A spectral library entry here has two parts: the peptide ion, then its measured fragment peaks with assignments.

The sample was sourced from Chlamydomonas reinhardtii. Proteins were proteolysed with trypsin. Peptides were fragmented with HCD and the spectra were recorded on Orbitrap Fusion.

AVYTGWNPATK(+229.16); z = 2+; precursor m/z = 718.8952
136.076 (13.9) imm Y
143.118 (4.5) a2
159.092 (5.0) imm W
171.113 (4.3) b2
173.468 (2.8)
212.101 (1.3) int NP
230.171 (6.8) tag ion
237.123 (2.9) int YT-CO
244.108 (2.7) int GW
247.107 (2.0) int YT-H2O
248.181 (1.3)
265.119 (4.7) int YT
284.102 (1.3)
289.154 (1.6)
301.129 (2.7) int WN
304.130 (3.1) int YTG-H2O
311.173 (2.2)
312.170 (1.9)
322.139 (1.8) int YTG
323.211 (4.2)
334.176 (3.2) b3
345.158 (2.5) int TGW
358.151 (1.9) int GWN
376.276 (11.4) y1
416.194 (1.3)
435.225 (1.9) b4
459.200 (3.3) int TGWN
474.234 (2.2) b5-H2O
477.324 (14.3) y2
480.228 (2.6)
489.360 (1.8)
492.248 (2.4) b5
548.363 (7.8) y3
587.331 (2.2)
622.262 (2.1)
627.404 (3.2) y4-H2O
630.846 (1.9)
632.324 (1.3)
633.307 (1.3)
644.413 (1.3)
645.414 (100.0) y4
650.327 (2.3)
660.310 (1.3) b6-H2O
678.328 (2.4) b6
710.381 (1.9) precursor-NH3++
710.884 (2.1) precursor-NH3++ M+1
713.734 (1.6)
741.442 (1.4) y5-H2O
742.433 (3.5) y5-NH3
748.447 (2.1)
759.459 (34.0) y5
770.424 (1.8)
775.346 (2.3) b7-NH3
792.372 (2.1) b7
833.921 (1.6)
945.540 (7.7) y6
999.528 (1.4)
1000.554 (2.2)
1001.038 (2.2)
1002.559 (15.0) y7
1103.606 (6.5) y8
1266.678 (1.8) y9
1279.674 (1.3)
1309.689 (1.4)
How sure: 0.90

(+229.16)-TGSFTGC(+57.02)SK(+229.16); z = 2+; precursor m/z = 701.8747
138.622 (2.9)
138.733 (3.1)
173.150 (6.3)
173.481 (4.1)
176.160 (2.6)
186.153 (1.8)
230.171 (38.3) tag ion
287.193 (2.5)
303.223 (5.3) a1
331.217 (11.5) b1
376.276 (9.8) y1
388.238 (5.6) b2
447.276 (2.7) a3
463.309 (7.8) y2
475.271 (11.0) b3
586.413 (2.4)
587.417 (10.9)
594.346 (4.7) a4
622.340 (9.2) b4
656.368 (5.3)
658.457 (17.7)
661.864 (2.1)
669.880 (2.3)
670.351 (2.7)
679.364 (5.1)
679.660 (5.7)
679.863 (15.1)
679.993 (9.1)
680.361 (27.7) y4
680.644 (4.1)
684.435 (3.7)
686.871 (2.7)
692.366 (2.7)
692.869 (22.4) precursor-H2O++
723.385 (9.2) b5
780.413 (4.9) b6
781.410 (17.6) y5
901.510 (2.1)
912.454 (5.2)
918.418 (1.8)
928.478 (10.5) y6
940.439 (7.9) b7
940.915 (2.0)
941.427 (4.1)
1015.516 (6.9) y7
1016.505 (2.9)
1027.468 (6.5) b8
1028.484 (2.2)
1045.483 (10.9)
1072.532 (24.2) y8
1119.646 (2.2)
1155.571 (2.1)
1173.582 (21.0)
1201.583 (2.0)
1203.615 (2.7)
1204.600 (3.2)
1212.583 (2.7)
1227.586 (4.6)
1229.616 (6.4)
1230.607 (8.0)
1244.630 (4.6)
1245.614 (57.2)
1247.626 (100.0)
1248.375 (2.3)
How sure: 0.99

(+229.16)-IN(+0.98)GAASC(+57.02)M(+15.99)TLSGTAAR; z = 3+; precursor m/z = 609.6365
110.071 (13.4)
133.043 (9.6) imm C(cam)
173.476 (13.6)
175.119 (21.0) y1
230.171 (19.8) tag ion
239.095 (10.4)
285.010 (7.1)
299.063 (8.9)
329.157 (13.5)
343.256 (9.1) b1
355.070 (42.5)
357.155 (16.1)
376.275 (27.6)
398.214 (8.2)
458.282 (21.0) b2
475.262 (20.8) y5
494.250 (8.6)
505.321 (26.6)
515.306 (9.8) b3
550.807 (23.9)
562.294 (79.8) y6
563.305 (16.7)
578.322 (8.3)
581.835 (15.5)
582.339 (16.8)
583.320 (8.3)
586.329 (59.7)
587.355 (17.6)
587.689 (47.0)
587.862 (34.1)
600.316 (8.1)
619.363 (16.1)
629.382 (10.3) a5
635.859 (15.9)
657.381 (40.6) b5
675.379 (39.1) y7
689.372 (8.5)
692.867 (16.3)
693.371 (100.0)
706.396 (26.3)
714.393 (7.4)
716.384 (8.3)
726.397 (17.8) b6-H2O
728.395 (17.3)
728.888 (65.1)
744.410 (33.1) b6
750.408 (7.3)
760.406 (10.3)
763.903 (10.3)
764.408 (53.3)
776.424 (29.3) y8
790.359 (22.1)
799.928 (23.5)
802.460 (10.0)
813.425 (15.7)
835.453 (8.3)
841.458 (8.0)
859.467 (9.6) y9-CH4SO
861.404 (24.5)
904.438 (21.9) b7
923.467 (9.7) y9
1060.555 (8.3)
1061.528 (7.9)
1062.542 (10.7)
How sure: 0.99

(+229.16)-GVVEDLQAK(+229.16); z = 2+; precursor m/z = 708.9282
110.071 (18.0)
173.468 (14.1)
175.119 (17.1)
230.170 (57.0) tag ion
248.180 (11.5)
287.191 (7.2) b1
331.218 (6.6)
343.253 (9.5)
358.267 (7.5) a2
359.213 (20.1)
376.276 (44.1) y1
386.260 (18.2) b2
432.257 (16.9)
447.311 (14.5) y2
458.282 (21.9)
473.331 (6.6)
485.331 (13.8) b3
491.305 (7.0)
498.789 (17.8)
563.315 (15.0)
570.382 (16.0)
571.371 (13.1)
575.374 (10.6) y3
578.338 (16.5)
614.370 (8.4) b4
617.842 (24.2)
631.840 (35.4)
642.405 (9.6)
681.377 (8.0)
688.460 (27.5) y4
699.407 (9.5)
699.921 (17.5) precursor-H2O++
700.414 (20.5) precursor-NH3++
729.400 (44.4) b5
756.451 (13.8)
764.417 (51.4)
774.406 (10.4)
803.482 (9.5) y5
842.486 (23.3) b6
845.451 (17.5)
855.511 (8.4)
863.471 (19.0)
875.456 (8.4)
932.526 (18.2) y6
958.537 (19.2)
959.526 (11.8)
970.540 (17.5) b7
984.553 (17.0)
996.575 (15.0)
1031.598 (17.8) y7
1032.589 (7.3)
1041.589 (16.7) b8
1057.611 (17.3)
1058.600 (11.7)
1125.617 (25.4)
1186.642 (9.4)
1187.680 (17.4)
1188.666 (6.4)
1244.695 (11.3)
1245.680 (7.2)
1258.687 (49.7)
1259.695 (59.6)
1261.721 (58.2)
1262.727 (100.0)
How sure: 0.99